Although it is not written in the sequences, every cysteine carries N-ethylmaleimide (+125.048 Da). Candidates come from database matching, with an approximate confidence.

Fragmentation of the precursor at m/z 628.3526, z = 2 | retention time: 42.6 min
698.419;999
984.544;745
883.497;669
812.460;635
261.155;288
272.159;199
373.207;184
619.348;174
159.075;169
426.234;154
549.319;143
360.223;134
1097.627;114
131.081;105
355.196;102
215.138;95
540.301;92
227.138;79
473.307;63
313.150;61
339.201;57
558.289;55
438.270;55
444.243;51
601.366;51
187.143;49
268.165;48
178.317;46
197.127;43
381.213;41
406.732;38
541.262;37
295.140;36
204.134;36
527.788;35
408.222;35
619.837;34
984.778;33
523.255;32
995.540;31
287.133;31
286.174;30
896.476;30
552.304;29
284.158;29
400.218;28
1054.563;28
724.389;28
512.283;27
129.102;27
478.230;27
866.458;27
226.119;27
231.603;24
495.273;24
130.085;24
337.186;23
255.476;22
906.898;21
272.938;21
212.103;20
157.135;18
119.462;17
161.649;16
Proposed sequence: SALTANPQLVGGK [0.99]
PTMs: none
Molecular formula: C54H94N16O18
Monoisotopic mass: 1254.6932 Da
Cleavages seen: 10 of 12
Precursor neutral mass: 1254.691 Da
Order taken from the database: S1-A2, G12-K13
What each peak is:
129.102,y1-H2O+
130.085,y1-NH3+
131.081,a2+
159.075,b2+
187.143,LT-CO internal
197.127,LT-H2O internal
204.134,y2+
212.103,NP internal
215.138,LT internal
226.119,PQ internal
261.155,y3+
268.165,ALT-H2O internal
272.159,b3+
286.174,ALT internal
287.133,TAN internal
339.201,PQL internal
355.196,b4-H2O+
360.223,y4+
373.207,b4+
400.218,LTAN internal
406.732,y8++
426.234,b5-H2O+
438.270,PQLV internal
444.243,b5+
473.307,y5+
541.262,b6-NH3+
549.319,y11++
558.289,b6+
601.366,y6+
619.348,p-H2O++
619.837,p-NH3++
698.419,y7+
812.460,y8+
883.497,y9+
896.476,b9+
984.544,y10+
995.540,b10+
1097.627,y11+

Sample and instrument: The study covers Yarrowia lipolytica and Rhodotorula toruloides. Experimental condition: strain: IFO0880; material: cells; method: label-free data-dependent acquisition, Orbitrap Fusion Lumos. Peptides were generated by digestion with trypsin. Precursor fragmentation: HCD.